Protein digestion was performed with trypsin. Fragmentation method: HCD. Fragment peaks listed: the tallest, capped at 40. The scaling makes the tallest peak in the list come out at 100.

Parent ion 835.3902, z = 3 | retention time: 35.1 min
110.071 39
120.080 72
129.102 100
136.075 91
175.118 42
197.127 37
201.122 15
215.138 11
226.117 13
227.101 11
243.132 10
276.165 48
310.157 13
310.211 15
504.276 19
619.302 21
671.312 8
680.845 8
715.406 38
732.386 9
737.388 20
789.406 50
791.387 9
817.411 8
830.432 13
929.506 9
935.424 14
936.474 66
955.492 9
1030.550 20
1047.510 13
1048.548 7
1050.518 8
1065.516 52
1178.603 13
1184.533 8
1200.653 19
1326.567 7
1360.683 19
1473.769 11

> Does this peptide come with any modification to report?
Yes, this peptide has carbamidomethylation on C7.

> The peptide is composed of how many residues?
Residues: 21.

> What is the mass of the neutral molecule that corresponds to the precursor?
2503.149 Da; that is (m/z − 1.00728) times 3.

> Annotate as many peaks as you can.
175.118 (y1 +R) | 276.165 (y2 +T) | 504.276 (y4 +LD) | 619.302 (y5 +D) | 310.157 (y5++) | 732.386 (y6 +I) | 789.406 (y7 +G) | 936.474 (y8 +F) | 1065.516 (y9 +E) | 1178.603 (y10 +L) | 935.424 (b8) | 1326.567 (b11 +YNN) | 1047.510 (y9-H2O) | 215.138 (internal-LE-CO) | 243.132 (internal-LE) | 120.080 (imm F) | 136.075 (imm Y)

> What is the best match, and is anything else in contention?
- YTKDGPC[+57.0215]IYNNLEFGIDLDTR	0.99